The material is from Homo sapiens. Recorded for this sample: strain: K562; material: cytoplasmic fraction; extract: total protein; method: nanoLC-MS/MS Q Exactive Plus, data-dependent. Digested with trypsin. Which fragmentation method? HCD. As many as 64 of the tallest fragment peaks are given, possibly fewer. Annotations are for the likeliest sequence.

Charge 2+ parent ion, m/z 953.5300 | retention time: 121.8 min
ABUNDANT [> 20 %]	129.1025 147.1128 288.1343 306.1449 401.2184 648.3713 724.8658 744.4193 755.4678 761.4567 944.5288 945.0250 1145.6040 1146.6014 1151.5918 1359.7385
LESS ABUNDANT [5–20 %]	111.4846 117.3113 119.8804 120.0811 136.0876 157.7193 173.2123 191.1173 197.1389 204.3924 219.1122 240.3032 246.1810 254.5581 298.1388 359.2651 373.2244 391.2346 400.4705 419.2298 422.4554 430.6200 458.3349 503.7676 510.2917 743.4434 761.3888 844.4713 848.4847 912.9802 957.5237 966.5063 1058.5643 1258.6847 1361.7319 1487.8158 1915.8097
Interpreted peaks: 755.4678 [y7]; 1359.7385 [y13]; 1146.6014 [y11 iso1]; 129.1025 [y1-H2O]; 1145.6040 [y11]; 306.1449 [b3]; 648.3713 [b6]; 724.8658 [b14^2]; 401.2184 [b4-H2O]; 1151.5918 [b11]; 288.1343 [b3-H2O]; 761.4567 [b7]; 744.4193 [y14^2]; 147.1128 [y1]; 945.0250 [precursor-NH3^2]; 944.5288 [precursor-H2O^2]; 419.2298 [b4]; 1258.6847 [y12]; 743.4434 [b7-H2O]; 1487.8158 [y14]; 1058.5643 [y10]; 458.3349 [y4]; 246.1810 [y2]; 120.0811 [imm. F]; 391.2346 [a4]; 848.4847 [b8]; 298.1388 [int PAE]; 844.4713 [y16^2]; 219.1122 [b2]; 957.5237 [y9]; 359.2651 [y3]; 191.1173 [a2]; 510.2917 [int PAEVL]
Candidate sequences:
  AFSLKTISTSDPAEVLVK (confident)
Modifications: none
Elemental formula: C86H144N20O28
Monoisotopic mass: 1905.0459 Da
Share of listed intensity explained: 86%
Protein match: Protein LYRIC (MTDH, Q86UE4)
Residues: 487-504
Organism: Homo sapiens
Order not fixed by the main ion series: A1-F2, S10-D11, P12-E14